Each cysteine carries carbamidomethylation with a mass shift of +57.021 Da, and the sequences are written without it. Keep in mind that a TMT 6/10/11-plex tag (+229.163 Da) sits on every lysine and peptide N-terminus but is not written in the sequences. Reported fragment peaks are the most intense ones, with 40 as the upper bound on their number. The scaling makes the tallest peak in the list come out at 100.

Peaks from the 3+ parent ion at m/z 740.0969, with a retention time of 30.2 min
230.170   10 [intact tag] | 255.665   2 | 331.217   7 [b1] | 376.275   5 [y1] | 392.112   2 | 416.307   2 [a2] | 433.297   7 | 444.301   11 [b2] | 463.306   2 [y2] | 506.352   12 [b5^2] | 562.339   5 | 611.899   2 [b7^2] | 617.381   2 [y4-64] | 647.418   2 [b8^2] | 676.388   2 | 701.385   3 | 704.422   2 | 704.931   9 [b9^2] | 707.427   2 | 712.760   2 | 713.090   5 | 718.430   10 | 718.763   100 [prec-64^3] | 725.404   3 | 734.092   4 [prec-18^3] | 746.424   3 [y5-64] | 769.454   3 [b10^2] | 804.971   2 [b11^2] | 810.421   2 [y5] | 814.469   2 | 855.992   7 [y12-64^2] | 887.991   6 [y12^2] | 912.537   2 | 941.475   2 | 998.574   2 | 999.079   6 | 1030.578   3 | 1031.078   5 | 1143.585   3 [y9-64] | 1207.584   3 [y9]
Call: TIPLKPNADEAM(ox)SK
Estimated confidence: 99%
Also possible: nothing close
Calculated mass: 2217.2647 Da
Explained intensity: 75%
Protein's organism: Oceanidesulfovibrio marinus

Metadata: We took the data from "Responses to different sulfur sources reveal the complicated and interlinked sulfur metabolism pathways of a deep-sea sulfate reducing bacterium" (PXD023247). The sample is from Oceanidesulfovibrio marinus. Experimental condition: run type: fraction series; strain: CS1; material: cells. Digest: trypsin. Which instrument and fragmentation? Q Exactive Plus and HCD.